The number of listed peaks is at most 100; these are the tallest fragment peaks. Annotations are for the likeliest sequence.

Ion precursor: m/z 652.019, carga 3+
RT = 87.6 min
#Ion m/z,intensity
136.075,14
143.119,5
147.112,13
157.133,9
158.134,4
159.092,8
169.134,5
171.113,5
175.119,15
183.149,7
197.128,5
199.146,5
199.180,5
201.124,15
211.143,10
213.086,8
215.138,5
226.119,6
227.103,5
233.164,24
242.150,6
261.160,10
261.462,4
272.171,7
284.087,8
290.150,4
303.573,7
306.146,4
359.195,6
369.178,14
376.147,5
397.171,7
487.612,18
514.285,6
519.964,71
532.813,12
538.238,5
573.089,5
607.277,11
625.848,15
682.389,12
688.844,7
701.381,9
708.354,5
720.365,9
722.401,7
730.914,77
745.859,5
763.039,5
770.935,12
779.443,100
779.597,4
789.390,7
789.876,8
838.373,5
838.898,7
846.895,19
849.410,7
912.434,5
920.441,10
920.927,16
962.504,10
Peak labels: y1 175.119 | y2 272.171 | y8^2 532.813 | y9^2 625.848 | y10^2 682.389 | y11^2 730.914 | y12^2 779.443 | b3 284.087 | b4 397.171 | y11-NH3^2 722.401 | y12-NH3^2 770.935 | a4 369.178 | int PLWWH 720.365 | W immonium 159.092
Interpretation: (-17.03)-QGDLPPLWWHIVTRPR
Match confidence: 99%
Other possibilities: -
Modifications: cyclisation to pyroglutamate on the N-terminus
Chemical formula: C93H136N26O21
Calculated mass: 1953.0373 Da
Explained intensity: 41%
Cleavages seen: 8 of 15
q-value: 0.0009
Source protein: NADH dehydrogenase [ubiquinone] 1 beta subcomplex subunit 9 (NDUFB9, Q02369)
Position in protein: 160-175
Organism: Bos taurus
Measured neutral mass: 1953.035 Da
Order taken from the database: Q1-D3, W9-R14

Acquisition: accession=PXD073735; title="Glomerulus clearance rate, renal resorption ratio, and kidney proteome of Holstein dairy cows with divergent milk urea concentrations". Taxonomy: Bos taurus. Recorded for this sample: strain: German Holstein; material: kidney cortex and medulla; medium: total mixed ration, 15% crude protein. Protease for the digest: trypsin. Data acquired on Q Exactive HF.